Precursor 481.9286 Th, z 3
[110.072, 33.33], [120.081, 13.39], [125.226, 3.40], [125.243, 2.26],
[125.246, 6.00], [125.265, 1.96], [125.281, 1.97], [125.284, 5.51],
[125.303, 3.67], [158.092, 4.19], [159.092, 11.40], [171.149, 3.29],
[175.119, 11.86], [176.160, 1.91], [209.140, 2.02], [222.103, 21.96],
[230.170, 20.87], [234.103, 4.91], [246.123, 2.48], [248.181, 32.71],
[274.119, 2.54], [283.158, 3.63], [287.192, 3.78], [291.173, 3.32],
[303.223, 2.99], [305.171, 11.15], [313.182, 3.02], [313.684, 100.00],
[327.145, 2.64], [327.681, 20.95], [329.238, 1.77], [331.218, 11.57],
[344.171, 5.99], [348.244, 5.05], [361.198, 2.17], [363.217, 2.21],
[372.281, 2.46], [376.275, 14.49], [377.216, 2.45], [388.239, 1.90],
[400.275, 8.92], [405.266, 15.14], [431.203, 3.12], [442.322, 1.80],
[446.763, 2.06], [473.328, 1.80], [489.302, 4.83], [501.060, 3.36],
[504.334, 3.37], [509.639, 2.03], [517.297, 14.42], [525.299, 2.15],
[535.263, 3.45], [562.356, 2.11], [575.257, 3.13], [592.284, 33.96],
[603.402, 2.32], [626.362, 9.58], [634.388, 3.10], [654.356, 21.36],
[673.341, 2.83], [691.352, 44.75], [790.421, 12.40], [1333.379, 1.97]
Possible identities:
1) [TMT6plex]-TWHVVGSSWR (0.99)
Intensity explained: 48%
Cleavages seen: 8 of 9
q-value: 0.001
Observed mass: 1442.764 Da
Ion assignments: y(6) at 691.352, y(5) at 592.284, H immonium at 110.072, b(3) at 654.356, b(3)^2+ at 327.681, cleaved tag at 230.170, b(2) at 517.297, y(7) at 790.421, y(1) at 175.119, b(1) at 331.218, W immonium at 159.092, a(3) at 626.362, y(2)-17 at 344.171, a(2) at 489.302, y(1)-17 at 158.092, y(4) at 535.263, y(5)-17 at 575.257, y(3)-17 at 431.203, a(1) at 303.223, y(6)-18 at 673.341, internal-SW at 274.119, internal-SW-28 at 246.123, b(4)^2+ at 377.216, y(2) at 361.198

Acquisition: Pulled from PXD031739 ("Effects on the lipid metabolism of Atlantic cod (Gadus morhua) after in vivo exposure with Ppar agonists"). The origin of the sample is Gadus morhua. Sample conditions: material: liver. The proteins underwent trypsin digestion. Spectra were acquired by HCD fragmentation; the instrument was Q Exactive.